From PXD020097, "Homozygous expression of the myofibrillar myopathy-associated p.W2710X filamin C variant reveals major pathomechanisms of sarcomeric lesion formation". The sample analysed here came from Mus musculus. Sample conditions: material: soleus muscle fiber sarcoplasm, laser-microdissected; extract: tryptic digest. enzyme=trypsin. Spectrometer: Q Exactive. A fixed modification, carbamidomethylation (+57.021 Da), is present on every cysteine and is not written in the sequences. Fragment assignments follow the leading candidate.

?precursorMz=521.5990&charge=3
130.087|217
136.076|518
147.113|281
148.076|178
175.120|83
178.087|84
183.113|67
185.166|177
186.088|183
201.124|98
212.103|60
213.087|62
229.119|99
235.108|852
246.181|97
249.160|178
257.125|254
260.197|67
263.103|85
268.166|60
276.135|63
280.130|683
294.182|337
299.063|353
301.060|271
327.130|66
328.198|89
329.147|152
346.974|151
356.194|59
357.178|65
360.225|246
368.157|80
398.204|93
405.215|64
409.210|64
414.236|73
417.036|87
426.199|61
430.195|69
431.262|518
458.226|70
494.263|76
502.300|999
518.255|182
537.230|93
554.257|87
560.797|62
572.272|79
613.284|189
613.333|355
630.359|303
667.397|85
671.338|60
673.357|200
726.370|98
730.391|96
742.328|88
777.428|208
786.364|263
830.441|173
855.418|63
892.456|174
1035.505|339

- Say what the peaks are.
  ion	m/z
y1 +K	147.113
y2 +V	246.181
y3 +N	360.225
y4 +A	431.262
y5 +A	502.300
y6 +Q	630.359
y7 +F	777.428
y8 +D	892.456
b2 +LD	229.119
b3 +Q	357.178
b4 +T	458.226
b6 +GG	572.272
b7 +V	671.338
b8 +D	786.364
y1-NH3	130.087
y4-NH3	414.236
y6-NH3	613.333
b6-H2O	554.257
a2	201.124
internal AAN	257.125
internal GGVD	329.147
internal AANV	356.194

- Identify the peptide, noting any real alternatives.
  * LDQTGGVDFQAANVK, near certain, 99%